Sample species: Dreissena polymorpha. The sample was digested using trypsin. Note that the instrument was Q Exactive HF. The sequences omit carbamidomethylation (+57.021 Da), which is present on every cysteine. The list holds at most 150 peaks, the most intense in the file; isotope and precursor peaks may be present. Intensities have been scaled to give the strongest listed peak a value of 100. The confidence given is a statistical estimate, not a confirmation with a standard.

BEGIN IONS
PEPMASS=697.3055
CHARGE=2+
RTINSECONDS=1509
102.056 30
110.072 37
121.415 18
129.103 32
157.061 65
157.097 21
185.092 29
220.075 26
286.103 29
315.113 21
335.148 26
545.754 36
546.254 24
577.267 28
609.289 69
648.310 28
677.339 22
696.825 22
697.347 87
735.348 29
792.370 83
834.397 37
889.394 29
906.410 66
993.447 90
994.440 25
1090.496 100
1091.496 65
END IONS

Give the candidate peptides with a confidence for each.
  SSEPSNGSAELCR - confident, 99%

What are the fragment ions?
imm. E (102.056), b2-H2O (157.061), int PS-CO (157.097), int PS (185.092), b3-H2O (286.103), y2 (335.148), y10(2+) (545.754), y10(2+) 13C (546.254), y4 (577.267), y5 (648.310), y6 (735.348), y7 (792.370), y8-NH3 (889.394), y8 (906.410), y9 (993.447), y10 (1090.496), y10 13C (1091.496)

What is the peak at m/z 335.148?
m/z 335.148, ion y2, the last 2 residues (CR), charge 1+.

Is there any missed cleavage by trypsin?
The peptide contains none.

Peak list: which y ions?
y2, y4, y5, y6, y7, y8, y9 and y10.